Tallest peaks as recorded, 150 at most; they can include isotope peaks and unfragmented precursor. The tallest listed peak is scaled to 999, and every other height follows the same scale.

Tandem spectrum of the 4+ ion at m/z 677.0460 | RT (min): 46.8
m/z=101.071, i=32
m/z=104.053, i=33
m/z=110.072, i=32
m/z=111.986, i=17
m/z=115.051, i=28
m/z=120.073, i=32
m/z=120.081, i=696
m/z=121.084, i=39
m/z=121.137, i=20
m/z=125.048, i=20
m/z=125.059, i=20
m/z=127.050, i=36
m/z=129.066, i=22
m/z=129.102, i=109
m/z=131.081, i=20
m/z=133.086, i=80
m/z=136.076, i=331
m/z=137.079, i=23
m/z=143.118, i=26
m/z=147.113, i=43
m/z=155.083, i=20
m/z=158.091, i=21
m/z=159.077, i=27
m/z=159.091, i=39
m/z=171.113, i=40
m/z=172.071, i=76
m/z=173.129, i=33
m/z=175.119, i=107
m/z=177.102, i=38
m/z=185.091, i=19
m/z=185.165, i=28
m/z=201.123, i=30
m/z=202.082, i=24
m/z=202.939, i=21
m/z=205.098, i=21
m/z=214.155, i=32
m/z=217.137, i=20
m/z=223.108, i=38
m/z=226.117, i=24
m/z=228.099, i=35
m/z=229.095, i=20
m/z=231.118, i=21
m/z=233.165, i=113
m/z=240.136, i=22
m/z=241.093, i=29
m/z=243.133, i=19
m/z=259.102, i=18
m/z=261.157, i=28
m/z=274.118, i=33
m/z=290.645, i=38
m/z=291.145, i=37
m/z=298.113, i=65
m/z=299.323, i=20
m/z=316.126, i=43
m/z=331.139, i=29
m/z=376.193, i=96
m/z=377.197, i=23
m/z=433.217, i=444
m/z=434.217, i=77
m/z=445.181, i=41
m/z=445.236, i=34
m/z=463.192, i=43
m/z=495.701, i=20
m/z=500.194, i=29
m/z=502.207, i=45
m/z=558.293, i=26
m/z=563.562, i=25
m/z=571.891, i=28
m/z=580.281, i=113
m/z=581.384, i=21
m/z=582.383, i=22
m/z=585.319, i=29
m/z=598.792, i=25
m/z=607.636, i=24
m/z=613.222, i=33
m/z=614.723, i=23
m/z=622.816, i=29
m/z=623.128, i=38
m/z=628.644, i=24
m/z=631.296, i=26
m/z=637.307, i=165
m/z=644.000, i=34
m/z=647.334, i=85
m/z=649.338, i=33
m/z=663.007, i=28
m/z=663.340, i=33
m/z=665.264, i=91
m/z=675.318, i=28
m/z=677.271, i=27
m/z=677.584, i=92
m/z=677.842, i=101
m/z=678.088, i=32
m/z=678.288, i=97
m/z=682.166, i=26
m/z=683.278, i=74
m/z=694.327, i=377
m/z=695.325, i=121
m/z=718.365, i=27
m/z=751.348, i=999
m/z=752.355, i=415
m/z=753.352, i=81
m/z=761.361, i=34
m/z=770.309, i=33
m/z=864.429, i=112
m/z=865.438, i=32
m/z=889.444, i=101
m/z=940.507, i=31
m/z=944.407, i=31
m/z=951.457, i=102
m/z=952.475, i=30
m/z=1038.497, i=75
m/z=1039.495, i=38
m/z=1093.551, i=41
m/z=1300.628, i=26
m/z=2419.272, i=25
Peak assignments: 175.119 = y1 +R, 376.193 = y4 +GGS, 433.217 = y5 +G, 580.281 = y6 +F, 290.645 = y6^2+, 637.307 = y7 +G, 694.327 = y8 +G, 751.348 = y9 +G, 864.429 = y10 +L, 951.457 = y11 +S, 1038.497 = y12 +S, 598.792 = y14^2+ +SA, 115.051 = b2 +GG, 172.071 = b3 +G, 229.095 = b4 +G, 316.126 = b5 +S, 463.192 = b6 +F, 683.278 = b8 +GY, 770.309 = b9 +S, 158.091 = y1-17, 298.113 = b5-18, 445.181 = b6-18, 502.207 = b7-18, 665.264 = b8-18, 131.081 = internal SA-28, 143.118 = internal LG-28, 159.077 = internal SA, 171.113 = internal LG, 173.129 = internal SL-28, 177.102 = internal FG-28, 201.123 = internal SL, 202.082 = internal GGS, 205.098 = internal FG, 259.102 = internal GGGS, 120.081 = imm(F), 136.076 = imm(Y), 121.084 = imm(F) M+1, 137.079 = imm(Y) M+1, 377.197 = y4 M+1, 434.217 = y5 M+1, 695.325 = y8 M+1, 752.355 = y9 M+1, 753.352 = y9 M+2, 865.438 = y10 M+1, 1039.495 = y12 M+1
Peptide: GGGGSFGYSYGGGSGGGFSASSLGGGFGGGSR (confidence 0.99)
Mods: none | Calculated monoisotopic mass: 2704.1538 Da | Error: +0.4 ppm | Bond coverage: 18 of 31 | Protein's organism: Homo sapiens | Measured neutral mass: 2704.155 Da | Stretches of unproven order: G7-Y8, Y10-F18, S19-A20, G29-S31

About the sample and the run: Origin (species): Homo sapiens. The sample: strain: HEK293T; medium: DMEM with 10% fetal calf serum and 2 mM glutamine; method: Q Exactive, HCD, label-free. The enzyme used for digestion was trypsin. The peptide ions were fragmented by HCD.